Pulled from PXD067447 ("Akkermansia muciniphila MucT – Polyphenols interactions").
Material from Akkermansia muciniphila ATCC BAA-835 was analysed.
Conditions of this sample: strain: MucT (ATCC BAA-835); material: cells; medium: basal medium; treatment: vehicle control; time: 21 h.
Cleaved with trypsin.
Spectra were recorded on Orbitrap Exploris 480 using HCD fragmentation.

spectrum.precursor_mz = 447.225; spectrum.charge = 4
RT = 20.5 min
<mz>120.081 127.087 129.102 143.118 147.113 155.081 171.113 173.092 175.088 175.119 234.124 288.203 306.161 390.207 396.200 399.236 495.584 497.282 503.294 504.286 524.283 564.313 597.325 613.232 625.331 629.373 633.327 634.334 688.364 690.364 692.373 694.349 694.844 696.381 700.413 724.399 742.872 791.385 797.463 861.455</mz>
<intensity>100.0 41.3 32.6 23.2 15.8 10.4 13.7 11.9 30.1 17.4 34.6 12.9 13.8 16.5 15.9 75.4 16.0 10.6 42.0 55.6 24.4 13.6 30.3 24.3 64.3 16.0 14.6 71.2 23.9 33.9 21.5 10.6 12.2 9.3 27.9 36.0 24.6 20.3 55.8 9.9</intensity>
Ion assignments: 120.081 imm. F; 129.102 y1-H2O; 147.113 y1; 396.200 y14^4; 495.584 y13^3; 694.349 y12^2; 742.872 y13^2
Assignment: FGPPACMPRDPENVKK
P(correct): 0.90
Could also be: none
Bonds covered: 4 of 15; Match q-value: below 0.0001; Source protein: Enterotoxin (Amuc_0216, B2UMB0); Protein positions: 676-691; Species: Akkermansia muciniphila; Precursor neutral mass: 1784.871 Da